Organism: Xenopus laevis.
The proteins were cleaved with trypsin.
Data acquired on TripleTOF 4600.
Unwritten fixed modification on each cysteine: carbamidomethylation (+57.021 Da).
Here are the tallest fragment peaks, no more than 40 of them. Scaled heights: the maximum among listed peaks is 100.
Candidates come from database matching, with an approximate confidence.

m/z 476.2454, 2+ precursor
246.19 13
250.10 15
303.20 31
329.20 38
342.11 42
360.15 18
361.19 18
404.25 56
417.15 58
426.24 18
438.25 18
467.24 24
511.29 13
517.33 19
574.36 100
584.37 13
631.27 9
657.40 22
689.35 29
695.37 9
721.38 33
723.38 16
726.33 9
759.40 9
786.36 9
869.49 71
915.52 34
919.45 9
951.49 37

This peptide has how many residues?
It contains 9 residues.

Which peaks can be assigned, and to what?
y_3+ +GVK 303.20 | y_4+ +T 404.25 | y_5+ +L 517.33 | y_6+ +G 574.36 | y_7+ +M(ox) 721.38 | y_7-CH4SO+ 657.40 | b_4-H2O+ 417.15 | b_6-H2O+ 631.27 | prec-H2O++ 467.24 | prec+ 951.49

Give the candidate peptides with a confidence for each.
ETM(ox)GLTGVK (high, 99%)

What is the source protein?
Marker of proliferation Ki-67 S homeolog (mki67.S, Q08BU2), residues 1091 to 1099; number of other genes with the same peptide: 6.

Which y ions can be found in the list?
y3, y4, y5, y6 and y7.

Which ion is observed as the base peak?
For m/z 574.36, the assignment is y_6+: the last 6 residues (GLTGVK), charge 1+.